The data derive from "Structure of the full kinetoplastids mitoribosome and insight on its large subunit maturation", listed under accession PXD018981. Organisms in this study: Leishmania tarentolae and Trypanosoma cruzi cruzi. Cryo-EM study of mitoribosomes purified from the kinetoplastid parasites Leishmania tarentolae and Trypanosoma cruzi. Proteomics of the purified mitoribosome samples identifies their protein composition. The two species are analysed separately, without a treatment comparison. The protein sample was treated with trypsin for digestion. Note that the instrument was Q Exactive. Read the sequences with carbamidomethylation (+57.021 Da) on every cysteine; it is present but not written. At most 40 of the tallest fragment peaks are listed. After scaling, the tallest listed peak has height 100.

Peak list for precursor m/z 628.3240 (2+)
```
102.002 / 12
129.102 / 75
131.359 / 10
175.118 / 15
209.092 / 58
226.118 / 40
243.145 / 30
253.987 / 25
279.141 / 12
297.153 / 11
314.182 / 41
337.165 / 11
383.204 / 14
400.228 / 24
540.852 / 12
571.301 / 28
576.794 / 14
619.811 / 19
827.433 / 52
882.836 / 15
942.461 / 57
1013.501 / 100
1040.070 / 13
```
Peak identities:
y1 +R 175.118
y3 +PQ 400.228
y8 827.433
y9 +N(deam) 942.461
y10 +A 1013.501
y11^2 +K 571.301
b2 +NK 243.145
b3 +A 314.182
y3-NH3 383.204
b2-NH3 226.118
b3-NH3 297.153
p-NH3^2 619.811
Leading candidate: NKAN(deam)GGEALPQR 99%
Error: +1.4 ppm | Backbone bonds with an ion: 6 of 11